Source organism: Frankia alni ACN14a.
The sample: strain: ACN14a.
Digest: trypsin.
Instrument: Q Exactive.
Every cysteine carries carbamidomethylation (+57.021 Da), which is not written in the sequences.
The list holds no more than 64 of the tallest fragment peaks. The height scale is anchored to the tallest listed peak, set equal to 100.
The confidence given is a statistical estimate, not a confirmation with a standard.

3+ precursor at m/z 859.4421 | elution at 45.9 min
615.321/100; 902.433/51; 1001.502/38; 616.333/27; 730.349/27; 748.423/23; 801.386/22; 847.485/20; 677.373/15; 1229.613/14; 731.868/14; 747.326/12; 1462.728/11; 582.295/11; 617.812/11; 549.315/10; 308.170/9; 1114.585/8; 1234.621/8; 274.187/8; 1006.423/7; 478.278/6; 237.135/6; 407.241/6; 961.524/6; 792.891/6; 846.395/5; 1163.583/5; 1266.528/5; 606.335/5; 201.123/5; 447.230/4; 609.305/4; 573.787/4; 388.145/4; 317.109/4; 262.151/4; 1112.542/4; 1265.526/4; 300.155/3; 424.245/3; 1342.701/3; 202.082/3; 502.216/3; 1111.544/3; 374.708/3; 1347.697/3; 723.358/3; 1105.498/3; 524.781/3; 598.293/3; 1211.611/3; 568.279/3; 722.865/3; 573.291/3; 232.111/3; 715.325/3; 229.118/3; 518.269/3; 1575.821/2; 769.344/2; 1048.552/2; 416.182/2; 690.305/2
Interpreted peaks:
262.151,y2
447.230,y4
518.269,y5
615.321,y6
730.349,y7
801.386,y8
902.433,y9
1001.502,y10
1114.585,y11
1229.613,y12
1342.701,y13
237.135,b2
308.170,b3
407.241,b4
478.278,b5
549.315,b6
606.335,b7
677.373,b8
374.708,b9²⁺
847.485,b10
424.245,b10²⁺
961.524,b11
1048.552,b12
524.781,b12²⁺
1163.583,b13
582.295,b13²⁺
1234.621,b14
617.812,b14²⁺
1347.697,b15
1462.728,b16
731.868,b16²⁺
1575.821,b17
598.293,y6-NH3
1211.611,y12-H2O
573.291,b13-H2O²⁺
573.787,b13-NH3²⁺
609.305,b14-NH3²⁺
722.865,b16-H2O²⁺
723.358,b16-NH3²⁺
201.123,internal-VT
202.082,internal-NS
229.118,internal-LD
300.155,internal-DAL
317.109,internal-NSD
388.145,internal-NSDA
Call: VHAVAAGAAVNSDALDIVTADPAGQSR 99%
Calculated monoisotopic mass: 2575.2990 Da; Precursor error: +2.1 ppm; Share of listed intensity explained: 79%; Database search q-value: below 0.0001; From protein: 3-oxoacyl-[acyl-carrier-protein] synthase 1 (Beta-ketoacyl-ACP synthase 1) (KAS 1) (fabF, Q0RJL7); Location: 238-264